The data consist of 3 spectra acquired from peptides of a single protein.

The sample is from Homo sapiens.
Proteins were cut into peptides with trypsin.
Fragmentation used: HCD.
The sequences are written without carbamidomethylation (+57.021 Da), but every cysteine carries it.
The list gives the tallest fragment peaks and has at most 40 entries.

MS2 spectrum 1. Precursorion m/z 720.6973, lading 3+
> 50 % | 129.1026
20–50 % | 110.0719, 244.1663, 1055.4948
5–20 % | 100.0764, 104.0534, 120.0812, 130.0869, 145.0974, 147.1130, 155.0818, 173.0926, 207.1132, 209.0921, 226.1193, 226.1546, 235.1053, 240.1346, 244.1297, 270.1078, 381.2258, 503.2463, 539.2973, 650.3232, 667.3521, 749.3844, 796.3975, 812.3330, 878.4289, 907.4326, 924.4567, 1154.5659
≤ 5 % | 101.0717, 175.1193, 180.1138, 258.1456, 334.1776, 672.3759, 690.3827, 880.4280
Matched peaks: 101.07 immonium Q, 104.05 immonium M, 110.07 immonium H, 120.08 immonium F, 129.10 y1-H2O, 130.09 y1-NH3, 145.10 a2, 147.11 y1, 155.08 b2-H2O, 173.09 b2, 226.15 y2-H2O, 240.13 EK-H2O internal, 244.13 DK internal, 244.17 y2, 258.15 EK internal, 270.11 b3-H2O, 334.18 y6^2, 381.23 y3, 503.25 b5, 539.30 y5, 667.35 y6, 749.38 b7, 796.40 y7, 878.43 b8, 907.43 y8-NH3, 924.46 y8, 1055.49 y9, 1154.57 y10
First choice: ATDKSFVEKVMQEQGTHPK, 0.99

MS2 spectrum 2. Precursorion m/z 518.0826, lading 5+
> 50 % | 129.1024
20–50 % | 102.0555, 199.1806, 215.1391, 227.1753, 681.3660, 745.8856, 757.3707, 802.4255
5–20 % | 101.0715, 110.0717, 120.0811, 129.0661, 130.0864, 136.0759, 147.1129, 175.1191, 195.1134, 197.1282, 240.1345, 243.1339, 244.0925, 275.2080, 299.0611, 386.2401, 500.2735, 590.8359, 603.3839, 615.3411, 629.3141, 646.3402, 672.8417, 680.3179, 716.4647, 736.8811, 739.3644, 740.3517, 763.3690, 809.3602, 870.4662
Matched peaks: 101.07 immonium Q, 102.06 immonium E, 129.10 y1-H2O, 130.09 y1-NH3, 147.11 y1, 275.21 y2, 386.24 y3-H2O, 500.27 b4, 603.38 y5, 615.34 y10-NH3^2, 629.31 b5, 672.84 y11-NH3^2, 681.37 y11^2, 716.46 y6, 736.88 y12-H2O^2, 739.36 b6-H2O, 740.35 b6-NH3, 745.89 y12^2, 757.37 b6, 802.43 y13^2, 870.47 b7
First choice: KLEEEQIILEDQNCKLAKEKK, 0.99

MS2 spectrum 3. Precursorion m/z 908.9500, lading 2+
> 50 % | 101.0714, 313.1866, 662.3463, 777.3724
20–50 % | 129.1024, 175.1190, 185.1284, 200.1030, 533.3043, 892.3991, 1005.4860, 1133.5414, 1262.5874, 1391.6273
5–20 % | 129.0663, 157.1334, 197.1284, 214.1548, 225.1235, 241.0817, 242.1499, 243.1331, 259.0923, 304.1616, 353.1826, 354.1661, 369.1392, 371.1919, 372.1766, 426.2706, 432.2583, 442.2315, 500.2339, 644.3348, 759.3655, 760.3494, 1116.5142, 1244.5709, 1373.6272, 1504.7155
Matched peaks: 101.07 immonium Q, 157.13 a2, 175.12 y1, 185.13 b2, 200.10 AQ internal, 214.15 QL-CO internal, 225.12 LE-H2O internal, 241.08 EE-H2O internal, 242.15 QL internal, 243.13 LE internal, 259.09 EE internal, 304.16 y2, 313.19 b3, 353.18 QLE-H2O internal, 354.17 LEE-H2O internal, 371.19 QLE internal, 372.18 LEE internal, 426.27 b4, 432.26 y3, 442.23 AQLE internal, 500.23 QLEE internal, 533.30 y4, 644.33 y5-H2O, 662.35 y5, 759.37 y6-H2O, 760.35 y6-NH3, 777.37 y6, 892.40 y7, 1005.49 y8, 1116.51 y9-NH3, 1133.54 y9, 1244.57 y10-H2O, 1262.59 y10, 1373.63 y11-H2O, 1391.63 y11, 1504.72 y12
First choice: IAQLEEQLDN[+0.9840]ETKER, 0.99

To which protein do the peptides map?
Myosin-9 (MYH9, P35579).